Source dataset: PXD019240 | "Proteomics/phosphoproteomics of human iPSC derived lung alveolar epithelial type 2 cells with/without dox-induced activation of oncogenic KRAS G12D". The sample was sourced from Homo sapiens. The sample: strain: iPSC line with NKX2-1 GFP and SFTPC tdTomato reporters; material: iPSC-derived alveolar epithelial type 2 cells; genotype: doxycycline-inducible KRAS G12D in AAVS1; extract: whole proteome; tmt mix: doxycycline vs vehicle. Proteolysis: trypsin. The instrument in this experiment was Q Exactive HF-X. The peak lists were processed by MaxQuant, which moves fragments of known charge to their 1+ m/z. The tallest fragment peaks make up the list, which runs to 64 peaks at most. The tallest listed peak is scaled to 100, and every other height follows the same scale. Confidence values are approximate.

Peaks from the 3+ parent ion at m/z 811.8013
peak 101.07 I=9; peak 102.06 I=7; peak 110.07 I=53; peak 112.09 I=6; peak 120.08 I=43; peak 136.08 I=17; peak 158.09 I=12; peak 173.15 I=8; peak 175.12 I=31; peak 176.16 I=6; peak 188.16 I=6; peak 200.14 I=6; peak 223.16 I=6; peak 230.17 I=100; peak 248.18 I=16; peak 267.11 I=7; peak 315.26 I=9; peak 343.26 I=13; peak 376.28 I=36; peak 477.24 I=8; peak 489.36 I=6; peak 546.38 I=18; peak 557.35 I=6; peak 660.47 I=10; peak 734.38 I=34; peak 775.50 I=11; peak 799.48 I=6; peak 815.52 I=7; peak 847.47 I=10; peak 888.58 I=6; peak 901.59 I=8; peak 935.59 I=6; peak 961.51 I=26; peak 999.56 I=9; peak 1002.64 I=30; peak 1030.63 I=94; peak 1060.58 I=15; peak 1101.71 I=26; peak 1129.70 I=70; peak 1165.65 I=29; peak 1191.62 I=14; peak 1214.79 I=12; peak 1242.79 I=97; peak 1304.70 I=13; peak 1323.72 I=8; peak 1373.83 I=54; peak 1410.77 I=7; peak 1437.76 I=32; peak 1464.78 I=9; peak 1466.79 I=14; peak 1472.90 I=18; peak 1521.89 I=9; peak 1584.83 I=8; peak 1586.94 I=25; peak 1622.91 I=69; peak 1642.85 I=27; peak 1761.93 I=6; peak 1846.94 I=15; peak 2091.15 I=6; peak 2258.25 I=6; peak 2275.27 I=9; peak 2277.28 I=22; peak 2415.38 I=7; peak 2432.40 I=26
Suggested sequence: [TMT6plex]-LSK[TMT6plex]NEVLMVNIGSLSTGGR
Confidence in the match: 99%
Molecular formula: C99[13C]8H187N27[15N]2O32S; Theoretical neutral mass: 2432.3827 Da; Precursor mass error: -0.2 ppm; Explained intensity: 55%; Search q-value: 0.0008; Precursor neutral mass: 2432.382 Da; Order not fixed by the main ion series: S2-N4, G12-L14, S15-G18
Annotated peaks: {"E immonium": 102.06, "R-NH3 immonium": 112.09, "y1-NH3": 158.09, "y1": 175.12, "intact tag": 230.17, "a1": 315.26, "b1": 343.26, "y5": 477.24, "y8": 734.38, "y9": 847.47, "b4": 901.59, "y10": 961.51, "a5": 1002.64, "b5": 1030.63, "y11": 1060.58, "a6": 1101.71, "b6": 1129.70, "y12": 1191.62, "a7": 1214.79, "b7": 1242.79, "y13": 1304.70, "b8": 1373.83, "b9": 1472.90, "b10": 1586.94, "y18": 2091.15}